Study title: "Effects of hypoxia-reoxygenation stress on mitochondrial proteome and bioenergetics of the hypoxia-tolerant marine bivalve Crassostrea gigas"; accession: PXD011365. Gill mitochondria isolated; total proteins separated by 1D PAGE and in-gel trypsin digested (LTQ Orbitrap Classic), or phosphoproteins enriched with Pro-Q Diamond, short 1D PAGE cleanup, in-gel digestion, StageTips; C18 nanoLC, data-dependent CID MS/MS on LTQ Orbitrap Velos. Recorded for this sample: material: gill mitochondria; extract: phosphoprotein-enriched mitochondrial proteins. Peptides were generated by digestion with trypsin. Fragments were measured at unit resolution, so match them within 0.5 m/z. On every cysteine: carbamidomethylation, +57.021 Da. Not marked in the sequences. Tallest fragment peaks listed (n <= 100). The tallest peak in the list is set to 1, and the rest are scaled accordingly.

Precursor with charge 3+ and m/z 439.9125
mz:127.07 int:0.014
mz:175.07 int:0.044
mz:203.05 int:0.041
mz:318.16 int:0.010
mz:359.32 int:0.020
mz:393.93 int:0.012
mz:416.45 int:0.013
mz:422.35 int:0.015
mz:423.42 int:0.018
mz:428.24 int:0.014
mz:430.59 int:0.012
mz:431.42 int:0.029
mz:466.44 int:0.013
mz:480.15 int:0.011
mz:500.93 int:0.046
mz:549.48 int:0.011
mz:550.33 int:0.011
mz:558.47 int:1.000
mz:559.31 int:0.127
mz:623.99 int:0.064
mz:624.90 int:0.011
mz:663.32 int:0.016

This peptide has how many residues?
Residue count: 12.

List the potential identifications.
AMDITADKIALR
Probability correct: 99%

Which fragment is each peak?
203.05 is b2+, 431.42 is b4+, 500.93 is y9++, 558.47 is y10++, 623.99 is y11++